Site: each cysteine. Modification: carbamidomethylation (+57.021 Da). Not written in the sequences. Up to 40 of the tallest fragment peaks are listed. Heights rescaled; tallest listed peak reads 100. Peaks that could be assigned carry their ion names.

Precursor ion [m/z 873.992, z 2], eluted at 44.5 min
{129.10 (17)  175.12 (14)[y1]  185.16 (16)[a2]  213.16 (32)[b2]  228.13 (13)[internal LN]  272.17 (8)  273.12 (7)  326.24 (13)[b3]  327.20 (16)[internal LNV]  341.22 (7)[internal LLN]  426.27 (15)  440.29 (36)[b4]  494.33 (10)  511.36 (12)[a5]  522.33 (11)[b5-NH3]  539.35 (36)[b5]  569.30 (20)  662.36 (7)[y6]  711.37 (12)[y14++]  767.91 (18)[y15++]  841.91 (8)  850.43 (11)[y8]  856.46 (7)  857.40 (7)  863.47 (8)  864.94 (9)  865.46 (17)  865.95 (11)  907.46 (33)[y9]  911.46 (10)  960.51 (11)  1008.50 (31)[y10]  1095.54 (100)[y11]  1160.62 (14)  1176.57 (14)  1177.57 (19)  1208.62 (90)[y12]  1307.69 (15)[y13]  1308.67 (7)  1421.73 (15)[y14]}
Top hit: VLLNVISTGSTASSNKR
Assignment confidence: 0.99
Next best: none
Modified residues: none
Theoretical neutral mass: 1745.9636 Da
Share of listed intensity explained: 71%
Bond coverage: 10 of 16
Precursor neutral mass: 1745.969 Da
Order not shown by the fragments: V1-L2, S10-T11, A12-K16

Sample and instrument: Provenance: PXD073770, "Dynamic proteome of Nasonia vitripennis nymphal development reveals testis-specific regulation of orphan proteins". Species sampled: Nasonia vitripennis. Proteolysis was carried out with trypsin. Run on Q Exactive HF.